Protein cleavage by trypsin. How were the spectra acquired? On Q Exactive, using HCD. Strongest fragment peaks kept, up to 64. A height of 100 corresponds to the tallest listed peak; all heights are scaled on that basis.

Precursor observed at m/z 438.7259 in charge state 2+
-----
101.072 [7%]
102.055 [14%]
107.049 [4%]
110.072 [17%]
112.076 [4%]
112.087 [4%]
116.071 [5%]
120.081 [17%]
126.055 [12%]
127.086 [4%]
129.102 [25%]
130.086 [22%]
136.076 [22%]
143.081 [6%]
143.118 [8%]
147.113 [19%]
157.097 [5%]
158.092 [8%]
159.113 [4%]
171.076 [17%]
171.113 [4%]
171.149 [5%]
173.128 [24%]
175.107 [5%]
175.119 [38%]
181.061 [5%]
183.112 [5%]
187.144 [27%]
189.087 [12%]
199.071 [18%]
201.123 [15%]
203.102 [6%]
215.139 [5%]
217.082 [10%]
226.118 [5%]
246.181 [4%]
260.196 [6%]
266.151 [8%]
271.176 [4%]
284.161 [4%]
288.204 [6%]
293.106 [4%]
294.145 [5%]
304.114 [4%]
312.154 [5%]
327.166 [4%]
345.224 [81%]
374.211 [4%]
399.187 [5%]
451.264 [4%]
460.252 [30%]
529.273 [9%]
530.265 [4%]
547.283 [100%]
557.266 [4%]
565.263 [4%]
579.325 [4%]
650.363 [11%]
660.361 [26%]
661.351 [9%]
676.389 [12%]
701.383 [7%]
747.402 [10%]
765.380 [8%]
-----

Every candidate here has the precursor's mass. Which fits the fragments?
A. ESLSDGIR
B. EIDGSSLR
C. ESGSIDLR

Answer: A (ESLSDGIR). Matched b and y ions stand at 8 for A, 3 for B and 5 for C.

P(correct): 99%
Explained peaks:
y1 175.119
y2 288.204
y3 345.224
y4 460.252
y5 547.283
y6 660.361
y7 747.402
b2 217.082
y1-NH3 158.092
y2-NH3 271.176
y5-H2O 529.273
b2-H2O 199.071
b3-H2O 312.154
b4-H2O 399.187
a1 102.055
a2 189.087
internal-GI-CO 143.118
internal-GI 171.113
internal-SL-CO 173.128
internal-SL-H2O 183.112
internal-SL 201.123
imm R-NH3 112.087